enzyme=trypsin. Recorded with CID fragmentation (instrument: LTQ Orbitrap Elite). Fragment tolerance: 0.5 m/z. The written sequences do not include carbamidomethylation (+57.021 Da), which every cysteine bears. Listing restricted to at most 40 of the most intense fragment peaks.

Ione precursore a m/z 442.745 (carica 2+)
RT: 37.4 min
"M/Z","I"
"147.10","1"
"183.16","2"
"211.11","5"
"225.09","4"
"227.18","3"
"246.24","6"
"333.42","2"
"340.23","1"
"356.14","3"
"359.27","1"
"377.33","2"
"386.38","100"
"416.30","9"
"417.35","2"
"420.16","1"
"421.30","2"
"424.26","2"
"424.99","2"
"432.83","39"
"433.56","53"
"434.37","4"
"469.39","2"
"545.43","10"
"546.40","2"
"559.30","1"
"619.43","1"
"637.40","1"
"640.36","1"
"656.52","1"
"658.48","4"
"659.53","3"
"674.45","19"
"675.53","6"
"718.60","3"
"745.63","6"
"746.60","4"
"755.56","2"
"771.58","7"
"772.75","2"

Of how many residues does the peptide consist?
Length: 8 residues.

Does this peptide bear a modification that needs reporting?
Nope.

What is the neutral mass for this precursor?
Mass (neutral) 883.475 Da, computed as (m/z − 1.00728) × 2.

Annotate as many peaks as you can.
y2 +AR at 246.24, y4 +GL at 416.30, y5 +E at 545.43, y6 +E at 674.45, y7 +P at 771.58, y7++ at 386.38, b2 +LP at 211.11, b4 +EE at 469.39, p-H2O++ at 433.56, y4 isotope at 417.35, y5 isotope at 546.40, y6 isotope at 675.53, y7 isotope at 772.75

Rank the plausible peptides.
LPEEGLAR
Match probability: 99%

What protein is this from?
Vitellogenin (vtg1, Q92093), residues 42 to 49; it is shared, with other genes numbering 44.

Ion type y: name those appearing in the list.
y2, y4, y5, y6 and y7.